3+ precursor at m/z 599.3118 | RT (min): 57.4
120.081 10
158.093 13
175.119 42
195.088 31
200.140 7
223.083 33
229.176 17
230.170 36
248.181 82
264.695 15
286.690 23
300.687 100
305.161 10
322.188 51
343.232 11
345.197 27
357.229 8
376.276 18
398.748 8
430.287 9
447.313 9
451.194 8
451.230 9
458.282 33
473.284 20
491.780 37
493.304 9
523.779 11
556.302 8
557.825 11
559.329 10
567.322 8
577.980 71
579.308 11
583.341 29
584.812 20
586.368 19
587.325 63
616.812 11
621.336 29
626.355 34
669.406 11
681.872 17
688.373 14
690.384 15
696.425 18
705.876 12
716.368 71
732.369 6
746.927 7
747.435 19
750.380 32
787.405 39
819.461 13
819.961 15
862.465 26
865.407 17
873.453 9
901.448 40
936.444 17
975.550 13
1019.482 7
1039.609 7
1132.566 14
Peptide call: (+229.16)-RVDLM(+15.99)ADEGIEFR
Reliability: 99%
Error: -0.1 ppm; Stretches of unproven order: R1-D3
Fragment assignments: F immonium (120.081); y_1-NH3 (158.093); y_1 (175.119); cleaved tag (230.170); b_3²⁺ (300.687); y_2-NH3 (305.161); y_2 (322.188); b_4²⁺ (357.229); y_3 (451.230); b_7²⁺ (523.779); parent-CH4SO³⁺ (577.980); b_3-NH3 (583.341); b_9²⁺ (616.812); y_5 (621.336); b_4-NH3 (696.425); y_6-H2O (732.369); y_6 (750.380); y_7 (865.407); y_8 (936.444); y_9-CH4SO (1019.482); y_10-CH4SO (1132.566)

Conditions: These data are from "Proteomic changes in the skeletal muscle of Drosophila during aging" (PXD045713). Species: Drosophila melanogaster. The peptides result from digestion with trypsin. These are HCD spectra acquired on Orbitrap Fusion.